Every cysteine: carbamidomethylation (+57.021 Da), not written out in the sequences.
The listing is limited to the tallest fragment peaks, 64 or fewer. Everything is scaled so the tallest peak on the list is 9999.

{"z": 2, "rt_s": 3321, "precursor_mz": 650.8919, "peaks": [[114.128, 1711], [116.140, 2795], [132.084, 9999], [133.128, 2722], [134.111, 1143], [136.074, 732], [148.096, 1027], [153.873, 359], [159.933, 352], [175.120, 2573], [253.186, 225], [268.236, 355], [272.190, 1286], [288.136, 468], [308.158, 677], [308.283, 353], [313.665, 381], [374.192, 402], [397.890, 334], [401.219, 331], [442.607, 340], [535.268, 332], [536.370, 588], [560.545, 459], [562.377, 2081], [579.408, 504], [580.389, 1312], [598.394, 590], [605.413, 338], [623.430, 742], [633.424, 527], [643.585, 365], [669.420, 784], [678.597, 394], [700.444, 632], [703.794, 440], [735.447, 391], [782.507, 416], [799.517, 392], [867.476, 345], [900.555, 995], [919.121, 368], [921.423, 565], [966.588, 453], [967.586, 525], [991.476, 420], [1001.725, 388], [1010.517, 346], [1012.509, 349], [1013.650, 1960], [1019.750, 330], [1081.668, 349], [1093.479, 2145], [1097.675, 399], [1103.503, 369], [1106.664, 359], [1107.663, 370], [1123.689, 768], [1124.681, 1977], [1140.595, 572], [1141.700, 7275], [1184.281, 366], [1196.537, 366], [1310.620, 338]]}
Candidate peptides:
#1 [Dimethyl]-MQLTVK[Dimethyl]ALQGR (prob. 0.90)
Chemical formula: C57H105N17O15S
Share of listed intensity explained: 44%
Backbone bonds with an ion: 6 of 10
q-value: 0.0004
Measured neutral mass: 1299.769 Da
Fragment matches: 175.120: y1; 700.444: y6; 799.517: y7; 900.555: y8; 1013.650: y9; 1141.700: y10; 288.136: b2; 401.219: b3; 1123.689: y10-H2O; 1124.681: y10-NH3; 132.084: a1

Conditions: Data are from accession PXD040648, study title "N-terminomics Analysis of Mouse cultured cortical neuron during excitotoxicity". Sample species: Mus musculus. Recorded for this sample: strain: C57BL/6; material: primary cortical neurons (embryonic, 7 days in vitro); medium: neurobasal medium with B27; extract: N-terminal peptide enrichment (TAILS); fraction: fraction 1. Peptides were produced with trypsin as the protease. Mass spectrometer LTQ Orbitrap, fragmentation HCD.